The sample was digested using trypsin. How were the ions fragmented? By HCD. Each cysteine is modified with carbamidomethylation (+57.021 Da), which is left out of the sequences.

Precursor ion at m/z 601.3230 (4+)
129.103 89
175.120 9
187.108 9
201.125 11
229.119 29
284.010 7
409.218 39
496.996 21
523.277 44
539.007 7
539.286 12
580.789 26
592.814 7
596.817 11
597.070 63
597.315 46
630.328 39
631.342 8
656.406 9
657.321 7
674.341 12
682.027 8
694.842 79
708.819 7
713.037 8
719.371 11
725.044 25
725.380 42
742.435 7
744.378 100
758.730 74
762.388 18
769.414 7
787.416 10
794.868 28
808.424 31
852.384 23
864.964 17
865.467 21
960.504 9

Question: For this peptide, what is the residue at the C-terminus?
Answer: R (arginine).

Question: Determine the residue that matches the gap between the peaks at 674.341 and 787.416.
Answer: Between the peaks lies a gap of 113.075, matching leucine or isoleucine (L/I), for which the residue mass is 113.084.

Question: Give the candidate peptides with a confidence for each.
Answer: KTEESVLKVEVDLDQTQRER
Certainty: confident, 99%
Runners-up: none

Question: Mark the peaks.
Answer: 744.378 is y12 2+; 694.842 is y11 2+; 758.730 is y19 3+; 597.070 is p-NH3 4+; 523.277 is y8 2+; 725.380 is y18 3+ iso1; 630.328 is y10 2+; 409.218 is y6 2+; 808.424 is y13 2+; 229.119 is int(VE); 580.789 is y9 2+; 725.044 is y18 3+; 865.467 is y14 2+ iso1; 864.964 is y14 2+; 674.341 is b6; 539.286 is y13 3+; 596.817 is p-H2O 4+; 201.125 is int(VE-CO); 787.416 is b7; 187.108 is int(SV); 175.120 is y1; 682.027 is y17 3+; 769.414 is b7-H2O; 657.321 is b6-NH3

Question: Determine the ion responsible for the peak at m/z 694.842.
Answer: That peak, m/z 694.842, is y11 2+: the last 11 residues (EVDLDQTQRER), charge 2+.